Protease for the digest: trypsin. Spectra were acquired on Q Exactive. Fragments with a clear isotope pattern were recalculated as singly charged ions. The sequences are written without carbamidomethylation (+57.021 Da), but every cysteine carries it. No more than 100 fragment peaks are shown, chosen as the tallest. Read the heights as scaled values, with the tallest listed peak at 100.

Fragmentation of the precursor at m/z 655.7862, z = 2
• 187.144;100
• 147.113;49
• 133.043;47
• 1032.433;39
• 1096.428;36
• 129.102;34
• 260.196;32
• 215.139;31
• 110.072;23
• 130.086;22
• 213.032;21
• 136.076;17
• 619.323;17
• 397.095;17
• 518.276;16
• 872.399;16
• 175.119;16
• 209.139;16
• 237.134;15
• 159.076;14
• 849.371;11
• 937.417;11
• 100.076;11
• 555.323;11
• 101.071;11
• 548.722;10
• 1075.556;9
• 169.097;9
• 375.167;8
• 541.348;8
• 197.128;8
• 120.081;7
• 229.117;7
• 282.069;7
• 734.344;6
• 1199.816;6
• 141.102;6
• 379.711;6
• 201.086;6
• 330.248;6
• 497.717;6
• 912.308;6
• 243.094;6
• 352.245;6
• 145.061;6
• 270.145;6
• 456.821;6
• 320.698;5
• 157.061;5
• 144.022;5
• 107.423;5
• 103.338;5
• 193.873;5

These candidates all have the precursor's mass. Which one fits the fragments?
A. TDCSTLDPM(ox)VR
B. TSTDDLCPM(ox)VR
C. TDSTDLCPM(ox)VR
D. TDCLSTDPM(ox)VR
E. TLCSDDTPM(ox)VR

The answer is E, TLCSDDTPM(ox)VR.

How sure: firm, 99%
Peak identities: 133.04 (imm. C(cam)); 175.12 (y1); 187.14 (a2); 197.13 (b2-H2O); 215.14 (b2); 375.17 (b3); 518.28 (y4); 548.72 (y9^2); 555.32 (y5-CH4SO); 619.32 (y5); 734.34 (y6); 849.37 (y7); 1032.43 (y9-CH4SO); 1096.43 (y9)